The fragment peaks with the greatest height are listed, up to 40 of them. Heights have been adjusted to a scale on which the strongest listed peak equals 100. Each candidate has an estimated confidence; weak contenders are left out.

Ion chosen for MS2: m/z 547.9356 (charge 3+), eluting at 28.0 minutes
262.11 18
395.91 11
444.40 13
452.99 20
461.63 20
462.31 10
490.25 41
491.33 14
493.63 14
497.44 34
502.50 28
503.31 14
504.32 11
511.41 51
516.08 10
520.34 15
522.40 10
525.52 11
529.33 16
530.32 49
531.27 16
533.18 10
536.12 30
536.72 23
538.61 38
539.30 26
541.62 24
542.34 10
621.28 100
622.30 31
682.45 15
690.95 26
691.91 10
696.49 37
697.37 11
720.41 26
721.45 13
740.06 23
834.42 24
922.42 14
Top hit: YSLRNSSNVMLDDK
Confidence in the match: 0.99
Formula: C68H112N20O25S; Bonds covered: 8 of 13; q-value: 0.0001
Ions assigned: y2 at 262.11; y4 at 490.25; y5 at 621.28; y6 at 720.41; y7 at 834.42; y12^2+ at 696.49; y13^2+ at 740.06; b4 at 520.34; b8 at 922.42; b9^2+ at 511.41; b12^2+ at 690.95; b7-H2O^2+ at 395.91; b8^2+ or y8^2+ at 461.63; y4 M+1 at 491.33; y5 M+1 at 622.30

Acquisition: Experimental condition: run type: standard; material: synthetic tryptic peptide pool. Mass spectrometer Orbitrap Fusion ETD, fragmentation CID. Low-resolution MS/MS; allow 0.5 m/z on fragment masses. These are synthetic peptides, not a digest.